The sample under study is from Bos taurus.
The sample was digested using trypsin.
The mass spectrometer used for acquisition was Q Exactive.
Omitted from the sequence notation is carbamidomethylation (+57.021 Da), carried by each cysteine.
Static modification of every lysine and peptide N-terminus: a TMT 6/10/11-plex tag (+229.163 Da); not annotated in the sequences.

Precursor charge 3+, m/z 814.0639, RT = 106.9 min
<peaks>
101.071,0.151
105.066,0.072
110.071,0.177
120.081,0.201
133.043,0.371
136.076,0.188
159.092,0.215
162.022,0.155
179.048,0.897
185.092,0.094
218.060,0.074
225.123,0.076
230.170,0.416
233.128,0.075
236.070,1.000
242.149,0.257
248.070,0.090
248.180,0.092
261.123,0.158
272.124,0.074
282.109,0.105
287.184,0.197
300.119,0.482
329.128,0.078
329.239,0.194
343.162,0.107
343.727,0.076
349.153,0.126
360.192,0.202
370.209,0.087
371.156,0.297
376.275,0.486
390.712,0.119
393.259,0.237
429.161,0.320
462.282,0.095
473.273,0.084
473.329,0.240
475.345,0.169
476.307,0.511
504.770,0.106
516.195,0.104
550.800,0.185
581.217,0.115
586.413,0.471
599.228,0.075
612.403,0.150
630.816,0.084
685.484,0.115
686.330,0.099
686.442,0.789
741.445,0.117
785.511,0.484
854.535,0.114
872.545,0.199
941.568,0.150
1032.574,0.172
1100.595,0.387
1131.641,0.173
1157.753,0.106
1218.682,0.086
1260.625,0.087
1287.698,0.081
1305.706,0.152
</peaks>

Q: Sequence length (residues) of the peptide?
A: It contains 21 residues.

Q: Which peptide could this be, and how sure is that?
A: VFPLVSCVSSPSDESTVALGC [90%]

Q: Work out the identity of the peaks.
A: 120.081 (imm. F) | 133.043 (imm. C(cam)) | 179.048 (y1) | 218.060 (y2-18) | 230.170 (intact tag) | 236.070 (y2) | 242.149 (internal-ALG) | 272.124 (internal-SSP) | 282.109 (internal-PSD-18) | 300.119 (internal-PSD) | 329.239 (b1) | 349.153 (y3) | 429.161 (internal-PSDE) | 476.307 (b2) | 516.195 (internal-PSDES) | 686.442 (b4) | 785.511 (b5) | 854.535 (b6-18) | 872.545 (b6) | 1032.574 (b7) | 1131.641 (b8) | 1218.682 (b9) | 1287.698 (b10-18) | 1305.706 (b10)

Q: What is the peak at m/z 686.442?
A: m/z 686.442 represents b4, namely the first 4 residues (VFPL), charge 1+.

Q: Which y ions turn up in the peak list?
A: y1, y2 and y3.